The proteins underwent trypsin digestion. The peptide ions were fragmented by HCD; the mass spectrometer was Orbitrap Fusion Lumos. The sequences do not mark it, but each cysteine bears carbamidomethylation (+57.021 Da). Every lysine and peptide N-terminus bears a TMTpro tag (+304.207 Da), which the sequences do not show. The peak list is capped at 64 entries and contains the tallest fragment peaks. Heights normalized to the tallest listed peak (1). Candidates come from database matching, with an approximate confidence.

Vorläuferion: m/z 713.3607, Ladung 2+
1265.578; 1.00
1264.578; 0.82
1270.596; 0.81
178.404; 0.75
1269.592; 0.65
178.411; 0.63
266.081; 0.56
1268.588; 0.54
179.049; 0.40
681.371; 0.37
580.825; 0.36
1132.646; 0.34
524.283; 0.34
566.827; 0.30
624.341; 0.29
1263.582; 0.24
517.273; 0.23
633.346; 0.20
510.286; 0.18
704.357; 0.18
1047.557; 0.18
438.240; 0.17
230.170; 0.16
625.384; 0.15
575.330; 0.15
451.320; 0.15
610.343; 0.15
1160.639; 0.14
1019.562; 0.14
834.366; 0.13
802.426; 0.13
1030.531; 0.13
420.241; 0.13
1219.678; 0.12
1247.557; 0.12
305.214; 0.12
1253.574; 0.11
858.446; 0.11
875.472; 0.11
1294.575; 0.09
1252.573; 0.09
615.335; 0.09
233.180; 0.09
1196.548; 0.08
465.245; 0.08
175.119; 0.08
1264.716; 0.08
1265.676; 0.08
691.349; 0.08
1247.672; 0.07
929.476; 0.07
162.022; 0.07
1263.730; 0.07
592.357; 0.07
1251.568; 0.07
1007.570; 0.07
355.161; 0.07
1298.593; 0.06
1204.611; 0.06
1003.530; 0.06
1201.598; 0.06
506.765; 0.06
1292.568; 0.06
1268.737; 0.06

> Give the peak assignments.
mz,ion
179.049,y1 +C
266.081,y2 +S
834.366,y8
592.357,b2 +MR
875.472,b5 +PGE
438.240,b5^2
1047.557,b7 +AT
524.283,b7^2
1160.639,b8 +L
580.825,b8^2
1247.672,b9 +S
624.341,b9^2
575.330,b2-NH3
858.446,b5-NH3
929.476,b6-NH3
465.245,b6-NH3^2
1030.531,b7-NH3
615.335,b9-H2O^2
1019.562,a7
1132.646,a8
1219.678,a9
704.357,parent-H2O^2
355.161,PGEA internal
305.214,whole tag

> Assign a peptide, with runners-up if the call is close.
  MRPGEATLSC	very strong

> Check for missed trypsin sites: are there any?
No.